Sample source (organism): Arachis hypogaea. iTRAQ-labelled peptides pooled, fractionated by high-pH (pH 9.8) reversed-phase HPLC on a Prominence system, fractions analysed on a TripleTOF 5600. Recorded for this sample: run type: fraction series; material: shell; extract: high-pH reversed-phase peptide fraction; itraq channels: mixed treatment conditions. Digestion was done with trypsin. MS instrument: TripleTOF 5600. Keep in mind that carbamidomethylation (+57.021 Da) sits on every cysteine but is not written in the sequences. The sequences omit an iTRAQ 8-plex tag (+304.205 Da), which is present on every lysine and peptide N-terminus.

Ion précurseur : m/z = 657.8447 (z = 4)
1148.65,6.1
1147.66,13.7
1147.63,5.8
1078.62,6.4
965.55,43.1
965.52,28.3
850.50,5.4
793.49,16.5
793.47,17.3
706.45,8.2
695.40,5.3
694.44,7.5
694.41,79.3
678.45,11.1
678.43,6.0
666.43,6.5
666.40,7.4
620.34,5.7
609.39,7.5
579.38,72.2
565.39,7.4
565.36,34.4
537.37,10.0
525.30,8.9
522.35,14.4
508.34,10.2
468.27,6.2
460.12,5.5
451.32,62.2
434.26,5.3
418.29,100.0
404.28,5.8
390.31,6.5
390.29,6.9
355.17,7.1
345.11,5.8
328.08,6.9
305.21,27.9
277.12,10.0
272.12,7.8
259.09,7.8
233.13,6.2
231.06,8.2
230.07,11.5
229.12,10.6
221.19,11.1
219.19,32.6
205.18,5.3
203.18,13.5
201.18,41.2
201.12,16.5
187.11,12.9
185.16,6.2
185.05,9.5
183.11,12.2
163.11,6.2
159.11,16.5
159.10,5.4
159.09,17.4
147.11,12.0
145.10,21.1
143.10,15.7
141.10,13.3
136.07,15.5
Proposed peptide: IFEVGDISVLDDNNDVGAK (0.99)
Modifications: only the fixed ones; Formula: C101[13C]14H186N28[15N]2O39; Precursor mass error: -15.5 ppm; Backbone bonds with an ion: 11 of 18; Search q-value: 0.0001; Order taken from the database: S8-D15
Explained peaks:
1148.65,6.1 = none
1147.66,13.7 = none
1147.63,5.8 = b8-H2O
1078.62,6.4 = b7
965.55,43.1 = none
965.52,28.3 = b6
850.50,5.4 = b5
793.49,16.5 = none
793.47,17.3 = b4
706.45,8.2 = none
695.40,5.3 = none
694.44,7.5 = none
694.41,79.3 = b3
678.45,11.1 = y4
678.43,6.0 = none
666.43,6.5 = none
666.40,7.4 = a3
620.34,5.7 = none
609.39,7.5 = none
579.38,72.2 = y3
565.39,7.4 = none
565.36,34.4 = b2
537.37,10.0 = a2
525.30,8.9 = none
522.35,14.4 = y2
508.34,10.2 = none
468.27,6.2 = none
460.12,5.5 = none
451.32,62.2 = y1
434.26,5.3 = none
418.29,100.0 = b1
404.28,5.8 = none
390.31,6.5 = a1
390.29,6.9 = none
355.17,7.1 = none
345.11,5.8 = none
328.08,6.9 = none
305.21,27.9 = none
277.12,10.0 = internal-FE
272.12,7.8 = internal-VGD
259.09,7.8 = none
233.13,6.2 = none
231.06,8.2 = internal-DD
230.07,11.5 = internal-DN
229.12,10.6 = internal-EV
221.19,11.1 = none
219.19,32.6 = none
205.18,5.3 = none
203.18,13.5 = none
201.18,41.2 = none
201.12,16.5 = none
187.11,12.9 = internal-SV
185.16,6.2 = none
185.05,9.5 = none
183.11,12.2 = none
163.11,6.2 = none
159.11,16.5 = none
159.10,5.4 = none
159.09,17.4 = none
147.11,12.0 = none
145.10,21.1 = none
143.10,15.7 = none
141.10,13.3 = none
136.07,15.5 = none